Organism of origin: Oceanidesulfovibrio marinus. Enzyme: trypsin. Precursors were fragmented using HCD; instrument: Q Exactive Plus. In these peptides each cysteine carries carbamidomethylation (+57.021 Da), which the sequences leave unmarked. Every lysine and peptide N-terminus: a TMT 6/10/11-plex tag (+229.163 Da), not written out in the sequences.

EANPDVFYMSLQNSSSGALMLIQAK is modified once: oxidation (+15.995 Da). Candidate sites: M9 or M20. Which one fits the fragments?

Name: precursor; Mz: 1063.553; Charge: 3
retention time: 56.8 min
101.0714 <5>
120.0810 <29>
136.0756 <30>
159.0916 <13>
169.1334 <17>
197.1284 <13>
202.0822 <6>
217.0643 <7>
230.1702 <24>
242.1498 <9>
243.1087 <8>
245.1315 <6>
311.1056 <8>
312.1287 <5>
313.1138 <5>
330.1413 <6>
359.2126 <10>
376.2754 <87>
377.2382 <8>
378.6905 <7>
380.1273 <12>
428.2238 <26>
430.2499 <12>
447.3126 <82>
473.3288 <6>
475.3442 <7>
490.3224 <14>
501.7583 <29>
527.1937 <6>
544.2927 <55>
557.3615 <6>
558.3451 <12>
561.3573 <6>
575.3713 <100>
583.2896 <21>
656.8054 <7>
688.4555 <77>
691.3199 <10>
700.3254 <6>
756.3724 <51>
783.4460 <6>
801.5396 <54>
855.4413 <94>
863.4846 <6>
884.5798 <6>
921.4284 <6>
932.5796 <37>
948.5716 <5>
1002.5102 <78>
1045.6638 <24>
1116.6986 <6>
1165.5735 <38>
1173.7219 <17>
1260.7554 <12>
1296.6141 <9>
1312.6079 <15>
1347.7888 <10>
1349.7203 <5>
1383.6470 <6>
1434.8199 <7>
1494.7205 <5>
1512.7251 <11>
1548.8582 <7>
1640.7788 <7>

Answer: M9 (EANPDVFYM[+15.9949]SLQNSSSGALMLIQAK). The modification must be on M9, not on M20, to fit y6 at 932.5796, y7 at 1045.6638 and y9 at 1173.7219.

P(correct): 99%
Annotation: 101.0714 = Q immonium | 120.0810 = F immonium | 136.0756 = Y immonium | 202.0822 = internal NS | 230.1702 = whole tag | 242.1498 = internal LQ | 243.1087 = internal QN | 245.1315 = internal LM | 311.1056 = internal YM[+15.9949] | 312.1287 = internal QNS-H2O | 330.1413 = internal QNS | 359.2126 = b1 | 376.2754 = y1 | 430.2499 = b2 | 447.3126 = y2 | 544.2927 = b3 | 557.3615 = y3-H2O | 558.3451 = y3-NH3 | 575.3713 = y3 | 688.4555 = y4 | 756.3724 = b5 | 801.5396 = y5 | 855.4413 = b6 | 932.5796 = y6 | 1002.5102 = b7 | 1045.6638 = y7 | 1116.6986 = y8 | 1165.5735 = b8 | 1173.7219 = y9 | 1260.7554 = y10 | 1312.6079 = b9 | 1347.7888 = y11 | 1434.8199 = y12 | 1494.7205 = b11-H2O | 1512.7251 = b11 | 1548.8582 = y13 | 1640.7788 = b12